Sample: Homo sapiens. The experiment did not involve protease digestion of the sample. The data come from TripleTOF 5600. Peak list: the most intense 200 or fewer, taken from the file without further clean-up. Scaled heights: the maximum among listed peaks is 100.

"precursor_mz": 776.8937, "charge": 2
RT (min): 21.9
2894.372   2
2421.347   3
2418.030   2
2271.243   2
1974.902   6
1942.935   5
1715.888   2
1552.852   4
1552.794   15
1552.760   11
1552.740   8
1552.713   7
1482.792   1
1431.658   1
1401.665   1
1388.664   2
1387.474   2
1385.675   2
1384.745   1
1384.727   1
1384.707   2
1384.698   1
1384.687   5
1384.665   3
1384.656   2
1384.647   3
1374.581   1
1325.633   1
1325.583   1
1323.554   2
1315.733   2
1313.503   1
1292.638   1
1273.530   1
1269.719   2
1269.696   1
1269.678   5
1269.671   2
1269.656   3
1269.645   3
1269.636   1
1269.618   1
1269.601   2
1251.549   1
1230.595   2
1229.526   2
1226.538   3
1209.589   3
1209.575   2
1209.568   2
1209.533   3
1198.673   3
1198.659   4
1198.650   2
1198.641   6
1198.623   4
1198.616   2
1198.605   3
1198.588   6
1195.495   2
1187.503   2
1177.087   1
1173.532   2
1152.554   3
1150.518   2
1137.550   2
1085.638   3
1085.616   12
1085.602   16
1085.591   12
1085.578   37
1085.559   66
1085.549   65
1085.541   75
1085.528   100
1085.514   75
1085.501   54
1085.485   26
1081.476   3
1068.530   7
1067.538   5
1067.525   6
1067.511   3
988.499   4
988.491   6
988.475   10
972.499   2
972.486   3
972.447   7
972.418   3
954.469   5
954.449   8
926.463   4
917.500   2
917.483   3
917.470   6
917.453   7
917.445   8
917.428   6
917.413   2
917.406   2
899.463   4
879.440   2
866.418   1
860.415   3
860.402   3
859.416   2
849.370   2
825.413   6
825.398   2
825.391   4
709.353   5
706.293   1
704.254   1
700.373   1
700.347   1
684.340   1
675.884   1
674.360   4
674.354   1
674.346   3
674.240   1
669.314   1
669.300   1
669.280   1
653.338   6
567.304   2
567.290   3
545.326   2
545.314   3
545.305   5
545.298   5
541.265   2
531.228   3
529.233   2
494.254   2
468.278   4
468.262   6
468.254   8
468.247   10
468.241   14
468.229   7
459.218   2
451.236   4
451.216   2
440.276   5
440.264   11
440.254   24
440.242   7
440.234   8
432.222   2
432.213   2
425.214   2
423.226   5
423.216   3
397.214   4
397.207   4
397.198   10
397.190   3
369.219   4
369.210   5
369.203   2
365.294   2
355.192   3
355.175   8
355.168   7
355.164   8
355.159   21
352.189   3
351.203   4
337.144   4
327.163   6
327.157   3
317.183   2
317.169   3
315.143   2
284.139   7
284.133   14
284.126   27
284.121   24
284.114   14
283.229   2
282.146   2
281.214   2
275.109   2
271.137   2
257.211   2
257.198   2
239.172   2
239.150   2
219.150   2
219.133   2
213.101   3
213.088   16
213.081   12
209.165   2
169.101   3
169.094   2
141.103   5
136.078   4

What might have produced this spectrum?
{"APDALPAGWEQREL": "confident, 99%"}

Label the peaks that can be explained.
141.10 a2
169.09 b2
284.13 b3
337.14 b4-H2O
355.16 b4
440.25 a5
468.25 b5
545.31 y4
674.35 y5
684.34 y12-NH3++
860.42 y6
879.44 b9
917.45 y7
988.49 y8
1067.53 y9-H2O
1068.53 y9-NH3
1085.54 y9
1198.62 y10
1269.66 y11
1292.64 b12
1384.69 y12